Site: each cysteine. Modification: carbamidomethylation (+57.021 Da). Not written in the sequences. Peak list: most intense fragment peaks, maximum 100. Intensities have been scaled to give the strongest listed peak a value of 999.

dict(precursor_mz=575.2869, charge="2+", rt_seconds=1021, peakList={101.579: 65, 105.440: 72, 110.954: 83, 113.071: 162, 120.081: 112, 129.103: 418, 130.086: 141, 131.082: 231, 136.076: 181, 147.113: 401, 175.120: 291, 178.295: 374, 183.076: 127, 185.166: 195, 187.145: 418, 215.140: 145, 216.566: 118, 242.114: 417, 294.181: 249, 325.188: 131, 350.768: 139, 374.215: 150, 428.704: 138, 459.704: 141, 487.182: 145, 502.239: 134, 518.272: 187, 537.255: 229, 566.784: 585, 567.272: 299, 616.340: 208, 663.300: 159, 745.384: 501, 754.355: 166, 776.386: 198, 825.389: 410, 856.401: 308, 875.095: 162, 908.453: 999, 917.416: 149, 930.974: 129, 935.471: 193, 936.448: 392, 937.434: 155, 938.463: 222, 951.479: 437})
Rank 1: NPLAATHEFK plus a sodium ion in place of a proton (+21.982 Da), site not determined (0.90)
Protein match: Zinc finger CCCH domain-containing protein 7B (ZC3H7B, Q9UGR2) | Location: 413-422 | Taxon: Homo sapiens | Neutral mass: 1148.559 Da
Assigned peaks:
* 147.113 = y1
* 294.181 = y2
* 754.355 = y6
* 825.389 = y7
* 938.463 = y8
* 518.272 = y9^2
* 325.188 = b3
* 856.401 = b8
* 428.704 = b8^2
* 502.239 = b9^2
* 129.103 = y1-H2O
* 130.086 = y1-NH3
* 566.784 = parent-NH3^2
* 120.081 = immonium F

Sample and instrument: Biological source: Homo sapiens. Conditions of this sample: strain: HepG2; material: cell lysate; extract: biotinylated RNA probe streptavidin pull-down; fraction: gel band 03. For digestion, trypsin was used. Spectrometer: Orbitrap Fusion Lumos.